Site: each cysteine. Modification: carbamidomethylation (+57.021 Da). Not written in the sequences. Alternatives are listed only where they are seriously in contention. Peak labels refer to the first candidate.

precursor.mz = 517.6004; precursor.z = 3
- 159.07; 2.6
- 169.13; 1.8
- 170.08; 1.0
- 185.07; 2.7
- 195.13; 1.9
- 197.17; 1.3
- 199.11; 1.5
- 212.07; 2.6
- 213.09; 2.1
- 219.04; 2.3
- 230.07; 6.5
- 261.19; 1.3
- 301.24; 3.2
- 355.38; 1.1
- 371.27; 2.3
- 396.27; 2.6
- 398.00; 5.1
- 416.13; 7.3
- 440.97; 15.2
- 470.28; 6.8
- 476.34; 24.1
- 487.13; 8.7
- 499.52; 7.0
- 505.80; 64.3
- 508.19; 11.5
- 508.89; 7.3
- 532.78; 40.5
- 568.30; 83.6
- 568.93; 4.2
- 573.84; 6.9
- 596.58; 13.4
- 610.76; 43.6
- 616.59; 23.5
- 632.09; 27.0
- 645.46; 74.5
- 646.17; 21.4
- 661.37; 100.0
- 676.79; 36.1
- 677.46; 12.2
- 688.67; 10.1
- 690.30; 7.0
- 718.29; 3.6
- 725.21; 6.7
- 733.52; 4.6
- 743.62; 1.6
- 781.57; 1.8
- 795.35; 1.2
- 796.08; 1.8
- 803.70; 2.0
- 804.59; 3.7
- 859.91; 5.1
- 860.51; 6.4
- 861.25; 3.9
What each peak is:
| m/z | ion |
|---|---|
| 440.97 | y8++ |
| 476.34 | y9++ +A |
| 532.78 | y10++ +I |
| 568.30 | y11++ +A |
| 661.37 | y12++ +W |
| 718.29 | y13++ +N |
| 230.07 | b2 +DN |
| 416.13 | b3 +W |
| 487.13 | b4 +A |
| 212.07 | b2-H2O |
| 646.17 | b12-H2O++ |
| 159.07 | Imm-W |
Interpretation: DNWAIAHMTGVLSK[Label:13C(6)15N(2)] - almost certain, 99%
Theoretical neutral mass: 1549.7802 Da | Precursor mass error: -0.6 ppm | Intensity explained: 43% | Backbone bonds with an ion: 6 of 13 | Source protein: Uncharacterized protein (NWMN_0120, A0A0H3K6D7) | Location: 38-51 | Residues the ladder does not order: H7-K14

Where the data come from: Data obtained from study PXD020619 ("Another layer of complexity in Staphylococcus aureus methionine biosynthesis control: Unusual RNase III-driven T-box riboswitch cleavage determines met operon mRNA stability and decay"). Species: Staphylococcus aureus subsp. aureus str. Newman. Proteolysis was carried out with trypsin. Fragment masses are of low resolution, good to about 0.5 m/z.